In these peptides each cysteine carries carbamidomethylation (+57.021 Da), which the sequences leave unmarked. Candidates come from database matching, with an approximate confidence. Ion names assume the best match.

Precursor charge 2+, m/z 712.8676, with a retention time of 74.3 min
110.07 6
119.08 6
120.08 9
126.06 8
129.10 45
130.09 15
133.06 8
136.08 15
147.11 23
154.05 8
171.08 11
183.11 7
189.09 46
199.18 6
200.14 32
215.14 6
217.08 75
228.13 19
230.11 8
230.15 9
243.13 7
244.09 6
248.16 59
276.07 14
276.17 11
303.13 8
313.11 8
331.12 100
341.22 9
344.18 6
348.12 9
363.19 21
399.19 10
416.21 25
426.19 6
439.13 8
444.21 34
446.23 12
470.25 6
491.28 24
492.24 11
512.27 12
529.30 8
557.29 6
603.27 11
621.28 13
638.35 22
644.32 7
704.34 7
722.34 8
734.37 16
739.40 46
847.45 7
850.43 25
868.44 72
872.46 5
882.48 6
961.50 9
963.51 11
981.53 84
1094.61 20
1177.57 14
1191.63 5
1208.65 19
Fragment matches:
* 147.11 = y1 +K
* 248.16 = y2 +T
* 363.19 = y3 +D
* 491.28 = y4 +K
* 638.35 = y5 +F
* 739.40 = y6 +T
* 868.44 = y7 +E
* 981.53 = y8 +L
* 1094.61 = y9 +L
* 1208.65 = y10 +N
* 217.08 = b2 +SE
* 331.12 = b3 +N
* 444.21 = b4 +L
* 557.29 = b5 +L
* 1177.57 = b10
* 129.10 = y1-H2O
* 130.09 = y1-NH3
* 230.15 = y2-H2O
* 850.43 = y7-H2O
* 963.51 = y8-H2O
* 1191.63 = y10-NH3
* 313.11 = b3-H2O
* 426.19 = b4-H2O
* 189.09 = a2
* 303.13 = a3
* 416.21 = a4
* 529.30 = a5
* 200.14 = int(NL-CO)
* 215.14 = int(LE-CO)
* 228.13 = int(NL)
* 243.13 = int(LE)
* 244.09 = int(EN)
* 276.17 = int(FK)
* 341.22 = int(NLL)
* 344.18 = int(LET)
* 120.08 = immonium F
Ranking:
  SENLLETFKDTK, 0.99
Modified residues: none | Chemical formula: C62H101N15O23 | Error: +0.8 ppm | Cleavages seen: 10 of 11 | From protein: Thiazole synthase (thiG, A0AAI8QGZ0) | Location: 55-66 | Protein's organism: Helicobacter cinaedi | Measured neutral mass: 1423.721 Da

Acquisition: This sample is of Helicobacter cinaedi CCUG 18818 = ATCC BAA-847 origin. Sample conditions: strain: ATCC BAA-847. Cleaved with trypsin. The instrument in this experiment was Q Exactive HF.